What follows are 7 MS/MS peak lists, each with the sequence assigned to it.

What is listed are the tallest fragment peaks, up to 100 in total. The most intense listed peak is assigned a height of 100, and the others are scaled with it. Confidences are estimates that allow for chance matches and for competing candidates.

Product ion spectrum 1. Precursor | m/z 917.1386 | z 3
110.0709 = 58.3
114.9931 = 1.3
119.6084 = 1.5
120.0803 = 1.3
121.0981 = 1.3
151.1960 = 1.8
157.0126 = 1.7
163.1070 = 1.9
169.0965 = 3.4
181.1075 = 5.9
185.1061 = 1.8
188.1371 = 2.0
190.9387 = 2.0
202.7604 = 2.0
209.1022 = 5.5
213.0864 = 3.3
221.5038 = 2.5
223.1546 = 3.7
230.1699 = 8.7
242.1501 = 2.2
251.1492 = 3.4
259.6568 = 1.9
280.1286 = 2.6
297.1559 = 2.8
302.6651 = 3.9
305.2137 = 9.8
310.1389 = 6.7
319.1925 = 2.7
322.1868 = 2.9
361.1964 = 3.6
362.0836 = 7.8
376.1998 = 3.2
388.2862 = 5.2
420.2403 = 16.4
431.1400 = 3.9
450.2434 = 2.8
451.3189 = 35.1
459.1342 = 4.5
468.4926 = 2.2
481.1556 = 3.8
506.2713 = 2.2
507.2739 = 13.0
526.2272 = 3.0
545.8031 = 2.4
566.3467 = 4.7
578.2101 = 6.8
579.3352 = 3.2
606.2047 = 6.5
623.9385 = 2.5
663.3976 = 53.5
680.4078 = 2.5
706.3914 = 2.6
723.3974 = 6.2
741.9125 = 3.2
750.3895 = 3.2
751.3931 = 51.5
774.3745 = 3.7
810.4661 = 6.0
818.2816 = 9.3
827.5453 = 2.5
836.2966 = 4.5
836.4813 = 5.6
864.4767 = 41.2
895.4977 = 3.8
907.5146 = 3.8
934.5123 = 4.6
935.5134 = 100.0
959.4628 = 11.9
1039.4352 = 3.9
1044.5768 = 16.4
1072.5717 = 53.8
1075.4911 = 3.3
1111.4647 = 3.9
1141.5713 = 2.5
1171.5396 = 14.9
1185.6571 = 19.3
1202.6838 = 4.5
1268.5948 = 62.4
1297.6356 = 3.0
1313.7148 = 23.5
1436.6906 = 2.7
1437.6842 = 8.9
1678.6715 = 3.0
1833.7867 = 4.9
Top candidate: [+304.2071]-DSPFIAHIQPAPPDC[+45.9877]FPDK[+304.2071] (prob. 0.90)
From protein: Filamin-C (Flnc, Q8VHX6); Neutral mass: 2748.394 Da
Annotated peaks: 110.0709 immonium H, 120.0803 immonium F, 169.0965 internal PA, 181.1075 internal AH-28, 209.1022 internal AH, 213.0864 internal PD, 223.1546 internal HI-28, 242.1501 internal IQ, 251.1492 internal HI, 297.1559 internal QPA, 305.2137 cleaved tag, 310.1389 internal PPD, 322.1868 internal IAH, 362.0836 internal PDC[+45.9877], 420.2403 b1, 450.2434 internal AHIQ, 451.3189 y1, 459.1342 internal PPDC[+45.9877], 507.2739 b2, 566.3467 y2, 606.2047 internal PPDC[+45.9877]F, 663.3976 y3, 723.3974 a4, 751.3931 b4, 810.4661 y4, 836.4813 a5, 864.4767 b5, 907.5146 a6, 935.5134 b6, 959.4628 y5, 1044.5768 a7, 1072.5717 b7, 1171.5396 y7, 1185.6571 b8, 1268.5948 y8, 1313.7148 b9, 1436.6906 y10

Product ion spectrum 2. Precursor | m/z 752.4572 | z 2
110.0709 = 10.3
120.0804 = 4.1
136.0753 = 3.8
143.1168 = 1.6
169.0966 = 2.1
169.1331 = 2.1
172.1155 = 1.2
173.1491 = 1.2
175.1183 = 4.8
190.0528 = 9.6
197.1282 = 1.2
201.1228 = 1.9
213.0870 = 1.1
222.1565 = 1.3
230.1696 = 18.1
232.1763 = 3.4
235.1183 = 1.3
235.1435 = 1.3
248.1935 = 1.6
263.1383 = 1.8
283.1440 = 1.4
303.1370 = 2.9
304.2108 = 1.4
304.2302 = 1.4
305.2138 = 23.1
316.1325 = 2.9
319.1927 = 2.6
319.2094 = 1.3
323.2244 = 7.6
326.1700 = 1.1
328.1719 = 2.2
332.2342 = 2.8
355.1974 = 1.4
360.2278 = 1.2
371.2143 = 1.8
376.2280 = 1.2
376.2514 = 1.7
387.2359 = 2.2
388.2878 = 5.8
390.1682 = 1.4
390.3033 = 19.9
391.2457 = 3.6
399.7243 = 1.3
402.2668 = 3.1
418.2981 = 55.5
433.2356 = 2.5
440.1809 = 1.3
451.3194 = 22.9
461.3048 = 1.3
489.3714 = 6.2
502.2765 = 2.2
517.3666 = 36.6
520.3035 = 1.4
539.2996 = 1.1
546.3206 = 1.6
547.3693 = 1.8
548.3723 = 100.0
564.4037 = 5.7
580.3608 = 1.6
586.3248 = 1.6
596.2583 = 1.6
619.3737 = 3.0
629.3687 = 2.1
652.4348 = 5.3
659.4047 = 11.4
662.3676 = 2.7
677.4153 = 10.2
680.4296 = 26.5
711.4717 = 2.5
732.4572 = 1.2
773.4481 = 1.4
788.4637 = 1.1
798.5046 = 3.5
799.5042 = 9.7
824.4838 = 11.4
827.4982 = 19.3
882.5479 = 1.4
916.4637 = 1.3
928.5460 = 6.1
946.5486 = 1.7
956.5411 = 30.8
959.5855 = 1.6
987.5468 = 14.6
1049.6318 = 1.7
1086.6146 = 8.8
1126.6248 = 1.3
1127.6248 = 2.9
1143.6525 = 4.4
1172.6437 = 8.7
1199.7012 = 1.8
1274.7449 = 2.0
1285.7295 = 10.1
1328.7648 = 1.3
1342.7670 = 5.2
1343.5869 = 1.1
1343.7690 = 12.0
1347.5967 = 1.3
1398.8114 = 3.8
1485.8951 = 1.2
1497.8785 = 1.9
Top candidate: [+304.2071]-LVYFEPK[+304.2071] (prob. 0.99)
PTMs: a TMTpro tag on the N-terminus and a TMTpro tag on K7; Error: +0.3 ppm; Bonds covered: 6 of 6; Neutral mass: 1502.900 Da
Annotated peaks: 120.0804 immonium F, 136.0753 immonium Y, 235.1435 internal VY-28, 263.1383 internal VY, 305.2138 cleaved tag, 390.3033 a1, 418.2981 b1, 440.1809 internal YFE, 451.3194 y1, 489.3714 a2, 517.3666 b2, 548.3723 y2, 652.4348 a3, 659.4047 y3-18, 677.4153 y3, 680.4296 b3, 799.5042 a4, 824.4838 y4, 827.4982 b4, 928.5460 a5, 956.5411 b5, 987.5468 y5, 1086.6146 y6

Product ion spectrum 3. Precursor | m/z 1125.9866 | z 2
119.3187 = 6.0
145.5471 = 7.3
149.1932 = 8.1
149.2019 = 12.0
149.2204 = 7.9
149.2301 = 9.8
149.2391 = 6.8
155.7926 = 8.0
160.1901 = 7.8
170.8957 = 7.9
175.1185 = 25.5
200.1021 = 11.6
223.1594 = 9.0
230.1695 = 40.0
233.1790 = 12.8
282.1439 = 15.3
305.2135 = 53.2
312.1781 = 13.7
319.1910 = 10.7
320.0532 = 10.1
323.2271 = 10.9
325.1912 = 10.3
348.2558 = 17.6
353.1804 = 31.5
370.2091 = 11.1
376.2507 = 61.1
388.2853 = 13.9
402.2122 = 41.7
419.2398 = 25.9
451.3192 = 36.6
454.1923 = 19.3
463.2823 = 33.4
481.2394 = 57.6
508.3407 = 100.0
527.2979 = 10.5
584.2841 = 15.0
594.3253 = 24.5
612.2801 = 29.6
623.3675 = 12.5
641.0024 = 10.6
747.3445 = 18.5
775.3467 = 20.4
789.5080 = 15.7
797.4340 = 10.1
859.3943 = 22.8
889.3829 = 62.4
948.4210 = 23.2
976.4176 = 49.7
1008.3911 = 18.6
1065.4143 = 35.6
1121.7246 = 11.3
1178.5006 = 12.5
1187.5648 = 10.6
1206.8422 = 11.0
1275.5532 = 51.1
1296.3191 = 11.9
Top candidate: [+304.2071]-ASC[+45.9877]YNSPLGC[+45.9877]C[+45.9877]SDGK[+304.2071] (prob. 0.90)
From protein: Agrin (Agrn, A2ASQ1); Neutral mass: 2249.959 Da
Annotated peaks: 305.2135 cleaved tag, 348.2558 a1, 376.2507 b1, 451.3192 y1, 463.2823 b2, 508.3407 y2, 584.2841 a3, 612.2801 b3, 623.3675 y3, 747.3445 a4, 775.3467 b4, 859.3943 y5, 889.3829 b5, 948.4210 a6, 976.4176 b6, 1008.3911 y6, 1065.4143 y7, 1178.5006 y8, 1275.5532 y9

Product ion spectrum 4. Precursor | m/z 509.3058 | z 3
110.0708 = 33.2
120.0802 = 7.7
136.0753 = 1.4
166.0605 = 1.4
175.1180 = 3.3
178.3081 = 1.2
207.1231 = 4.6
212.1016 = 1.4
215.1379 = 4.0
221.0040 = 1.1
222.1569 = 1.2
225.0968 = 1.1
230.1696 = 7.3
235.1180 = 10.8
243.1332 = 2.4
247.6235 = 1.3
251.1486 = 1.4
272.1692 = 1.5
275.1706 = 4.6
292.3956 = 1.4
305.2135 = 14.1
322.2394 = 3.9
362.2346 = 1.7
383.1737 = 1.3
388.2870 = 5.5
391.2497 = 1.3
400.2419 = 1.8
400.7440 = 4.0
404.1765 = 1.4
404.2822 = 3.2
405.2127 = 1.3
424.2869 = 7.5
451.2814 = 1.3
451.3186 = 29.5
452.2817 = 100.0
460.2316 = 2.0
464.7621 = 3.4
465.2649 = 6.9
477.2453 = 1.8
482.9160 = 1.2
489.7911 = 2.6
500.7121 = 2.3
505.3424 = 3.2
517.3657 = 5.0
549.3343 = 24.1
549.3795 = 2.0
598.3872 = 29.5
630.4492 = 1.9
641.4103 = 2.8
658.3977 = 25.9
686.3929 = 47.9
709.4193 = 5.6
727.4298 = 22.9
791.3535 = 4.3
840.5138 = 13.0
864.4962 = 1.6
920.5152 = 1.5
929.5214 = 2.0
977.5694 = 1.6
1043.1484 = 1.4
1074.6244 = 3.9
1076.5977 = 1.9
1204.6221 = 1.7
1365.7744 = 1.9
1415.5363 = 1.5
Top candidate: [+304.2071]-FPHLEFK[+304.2071] (prob. 0.99)
PTMs: a TMTpro tag on the N-terminus and a TMTpro tag on K7; Error: +0.4 ppm; Bonds covered: 6 of 6; From protein: Porphobilinogen deaminase (Hmbs, P22907); Neutral mass: 1524.896 Da
Annotated peaks: 110.0708 immonium H, 120.0802 immonium F, 207.1231 internal PH-28, 215.1379 internal LE-28, 235.1180 internal PH, 243.1332 internal LE, 251.1486 internal HL, 305.2135 cleaved tag, 400.2419 b4(2+), 424.2869 a1, 451.3186 y1, 452.2817 b1, 464.7621 b5(2+), 477.2453 internal PHLE, 549.3343 b2, 598.3872 y2, 658.3977 a3, 686.3929 b3, 709.4193 y3-18, 727.4298 y3, 840.5138 y4, 977.5694 y5, 1074.6244 y6

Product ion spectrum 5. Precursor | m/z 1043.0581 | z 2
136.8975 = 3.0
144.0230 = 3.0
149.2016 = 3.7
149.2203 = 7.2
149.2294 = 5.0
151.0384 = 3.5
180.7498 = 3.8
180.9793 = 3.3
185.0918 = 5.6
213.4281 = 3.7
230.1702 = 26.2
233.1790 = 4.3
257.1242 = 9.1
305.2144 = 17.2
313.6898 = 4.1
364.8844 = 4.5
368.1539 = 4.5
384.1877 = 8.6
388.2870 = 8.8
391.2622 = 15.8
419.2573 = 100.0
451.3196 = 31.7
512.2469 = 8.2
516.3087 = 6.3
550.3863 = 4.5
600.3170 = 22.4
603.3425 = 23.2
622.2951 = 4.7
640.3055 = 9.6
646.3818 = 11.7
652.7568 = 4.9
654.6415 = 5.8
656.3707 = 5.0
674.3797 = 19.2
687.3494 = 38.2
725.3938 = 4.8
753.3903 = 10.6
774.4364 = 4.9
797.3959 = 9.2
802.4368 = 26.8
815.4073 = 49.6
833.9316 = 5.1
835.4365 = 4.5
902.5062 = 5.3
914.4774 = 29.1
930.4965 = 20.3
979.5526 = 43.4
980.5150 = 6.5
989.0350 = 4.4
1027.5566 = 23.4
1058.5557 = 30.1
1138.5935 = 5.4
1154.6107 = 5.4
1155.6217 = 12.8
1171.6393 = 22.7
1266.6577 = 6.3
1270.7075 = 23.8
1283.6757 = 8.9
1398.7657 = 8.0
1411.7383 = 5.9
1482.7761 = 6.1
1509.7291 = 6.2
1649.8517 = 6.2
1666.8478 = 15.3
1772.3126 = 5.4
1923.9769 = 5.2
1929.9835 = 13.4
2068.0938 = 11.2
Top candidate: [+304.2071]-NPSAQQQLVQSC[+45.9877]K[+304.2071] (prob. 0.90)
From protein: Talin-2 (Tln2, Q71LX4); Neutral mass: 2084.102 Da
Annotated peaks: 185.0918 internal PS, 257.1242 internal QQ, 305.2144 cleaved tag, 384.1877 internal PSAQ, 391.2622 a1, 419.2573 b1, 451.3196 y1, 512.2469 internal PSAQQ, 516.3087 b2, 600.3170 y2, 603.3425 b3, 640.3055 internal PSAQQQ, 646.3818 a4, 656.3707 b4-18, 674.3797 b4, 687.3494 y3, 797.3959 y4-18, 802.4368 b5, 815.4073 y4, 833.9316 y12(2+), 902.5062 a6, 914.4774 y5, 930.4965 b6, 1027.5566 y6, 1058.5557 b7, 1138.5935 y7-17, 1154.6107 b8-17, 1155.6217 y7, 1171.6393 b8, 1266.6577 y8-17, 1270.7075 b9, 1283.6757 y8, 1398.7657 b10, 1411.7383 y9, 1482.7761 y10, 1666.8478 y12

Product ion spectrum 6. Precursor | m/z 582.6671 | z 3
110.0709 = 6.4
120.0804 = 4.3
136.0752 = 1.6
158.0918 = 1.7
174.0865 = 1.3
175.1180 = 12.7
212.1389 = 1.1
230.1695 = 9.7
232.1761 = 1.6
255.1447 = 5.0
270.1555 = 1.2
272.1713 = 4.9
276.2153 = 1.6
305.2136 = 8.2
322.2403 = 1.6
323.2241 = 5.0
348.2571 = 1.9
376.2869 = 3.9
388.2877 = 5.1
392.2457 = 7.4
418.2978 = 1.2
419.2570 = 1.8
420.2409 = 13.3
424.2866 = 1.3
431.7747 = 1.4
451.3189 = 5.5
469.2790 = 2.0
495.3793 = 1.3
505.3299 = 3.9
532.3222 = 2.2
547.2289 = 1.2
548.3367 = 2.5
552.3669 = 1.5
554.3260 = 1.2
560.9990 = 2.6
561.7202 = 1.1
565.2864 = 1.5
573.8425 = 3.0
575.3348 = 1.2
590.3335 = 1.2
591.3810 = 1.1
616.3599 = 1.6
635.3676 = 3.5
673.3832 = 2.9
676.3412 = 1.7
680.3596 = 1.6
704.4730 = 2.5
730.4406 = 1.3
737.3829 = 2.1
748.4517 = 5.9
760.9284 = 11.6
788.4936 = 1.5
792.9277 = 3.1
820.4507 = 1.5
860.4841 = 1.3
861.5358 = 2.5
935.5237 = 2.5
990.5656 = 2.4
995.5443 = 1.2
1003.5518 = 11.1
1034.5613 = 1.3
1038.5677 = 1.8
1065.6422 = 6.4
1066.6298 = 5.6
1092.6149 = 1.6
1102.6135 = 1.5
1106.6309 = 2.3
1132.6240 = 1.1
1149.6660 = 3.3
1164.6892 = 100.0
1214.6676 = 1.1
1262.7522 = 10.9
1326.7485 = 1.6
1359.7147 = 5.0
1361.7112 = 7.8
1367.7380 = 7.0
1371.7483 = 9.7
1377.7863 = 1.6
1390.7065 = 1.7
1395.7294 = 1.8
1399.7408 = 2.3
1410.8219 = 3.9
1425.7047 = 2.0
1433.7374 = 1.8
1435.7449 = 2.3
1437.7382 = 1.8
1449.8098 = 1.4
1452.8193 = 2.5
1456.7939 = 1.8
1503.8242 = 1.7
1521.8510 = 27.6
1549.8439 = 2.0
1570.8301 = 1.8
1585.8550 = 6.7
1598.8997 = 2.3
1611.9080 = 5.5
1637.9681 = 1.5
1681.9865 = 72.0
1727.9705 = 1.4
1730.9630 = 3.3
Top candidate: [+304.2071]-DLM[+15.9949]GFGTK[+304.2071]PR (prob. 0.90)
PTMs: a TMTpro tag on the N-terminus, oxidation on M3 and a TMTpro tag on K8; Error: +0.2 ppm; Bonds covered: 7 of 9; From protein: Serine/threonine-protein kinase mTOR (Mtor, Q9JLN9); Neutral mass: 1744.979 Da
Annotated peaks: 120.0804 immonium F, 158.0918 y1-17, 175.1180 y1, 255.1447 y2-17, 272.1713 y2, 305.2136 cleaved tag, 392.2457 a1, 420.2409 b1, 431.7747 y5(2+), 505.3299 a2, 616.3599 b3-64, 673.3832 b4-64, 680.3596 b3, 704.4730 y3, 737.3829 b4, 788.4936 y4-17, 820.4507 b5-64, 1066.6298 y7, 1149.6660 y8-64, 1262.7522 y9-64, 1326.7485 y9, 1410.8219 b8-64

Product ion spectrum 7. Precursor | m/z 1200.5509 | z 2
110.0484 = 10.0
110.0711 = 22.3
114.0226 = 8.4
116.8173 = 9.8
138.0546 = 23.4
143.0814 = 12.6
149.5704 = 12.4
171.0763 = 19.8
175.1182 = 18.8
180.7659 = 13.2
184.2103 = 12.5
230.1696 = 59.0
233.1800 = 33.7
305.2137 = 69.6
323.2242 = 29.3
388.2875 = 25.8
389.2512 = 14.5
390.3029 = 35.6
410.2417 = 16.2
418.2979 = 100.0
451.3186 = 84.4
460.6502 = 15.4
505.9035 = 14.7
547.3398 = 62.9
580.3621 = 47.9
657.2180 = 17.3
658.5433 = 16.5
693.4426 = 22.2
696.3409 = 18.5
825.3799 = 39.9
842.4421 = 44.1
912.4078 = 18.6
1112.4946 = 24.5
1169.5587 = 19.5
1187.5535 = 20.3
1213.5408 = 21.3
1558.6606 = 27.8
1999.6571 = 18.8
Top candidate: [+304.2071]-IEC[+45.9877]ESAETTEDC[+45.9877]IEK[+304.2071] (prob. 0.90)
Neutral mass: 2399.087 Da
Annotated peaks: 305.2137 cleaved tag, 390.3029 a1, 418.2979 b1, 451.3186 y1, 547.3398 b2, 580.3621 y2, 693.4426 y3, 696.3409 b3, 825.3799 b4, 842.4421 y4, 912.4078 b5, 1112.4946 b7, 1169.5587 y7-18, 1187.5535 y7, 1213.5408 b8, 1558.6606 b11

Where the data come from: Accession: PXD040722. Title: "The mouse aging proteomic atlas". The sample was taken from Mus musculus. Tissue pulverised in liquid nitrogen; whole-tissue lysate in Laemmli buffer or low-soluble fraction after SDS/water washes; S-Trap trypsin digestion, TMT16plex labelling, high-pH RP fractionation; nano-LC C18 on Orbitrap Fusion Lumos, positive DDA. Digest: trypsin. The peptides were measured on Orbitrap Fusion Lumos.